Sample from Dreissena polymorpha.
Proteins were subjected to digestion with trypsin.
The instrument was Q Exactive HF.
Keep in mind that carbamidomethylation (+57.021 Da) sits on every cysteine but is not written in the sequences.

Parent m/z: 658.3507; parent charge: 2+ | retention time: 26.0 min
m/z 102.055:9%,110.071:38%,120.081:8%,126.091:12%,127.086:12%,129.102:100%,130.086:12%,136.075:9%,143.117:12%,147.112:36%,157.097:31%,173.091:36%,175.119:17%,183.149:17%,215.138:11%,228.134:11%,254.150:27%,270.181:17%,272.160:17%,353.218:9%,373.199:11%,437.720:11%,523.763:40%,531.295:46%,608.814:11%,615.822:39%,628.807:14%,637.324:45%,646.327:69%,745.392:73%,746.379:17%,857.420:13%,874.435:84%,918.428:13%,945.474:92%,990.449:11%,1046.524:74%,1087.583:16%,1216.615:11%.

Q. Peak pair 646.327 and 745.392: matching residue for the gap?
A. The two peaks differ by 99.065; this matches valine (V), residue mass 99.068.

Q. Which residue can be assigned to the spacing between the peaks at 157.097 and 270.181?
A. Observed difference: 113.084. Matching residue: leucine or isoleucine (L/I). Residue mass: 113.084.

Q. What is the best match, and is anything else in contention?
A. VGLTAEVDNNRK (confidence 99%)

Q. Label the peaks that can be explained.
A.
a2	129.102
y8	945.474
y7	874.435
y9	1046.524
y6	745.392
y5	646.327
y4	531.295
y9++	523.763
y1	147.112
TA internal	173.091
b2	157.097
GLT-H2O internal	254.150
GLT internal	272.160
b3	270.181
y7-NH3	857.420
y1-NH3	130.086
LT internal	215.138
y11++	608.814
y6++	373.199
y7++	437.720
y11	1216.615
imm E	102.055
b4-H2O	353.218

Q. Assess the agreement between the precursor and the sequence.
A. We calculate m/z 658.3519, so the error is -1.8 ppm.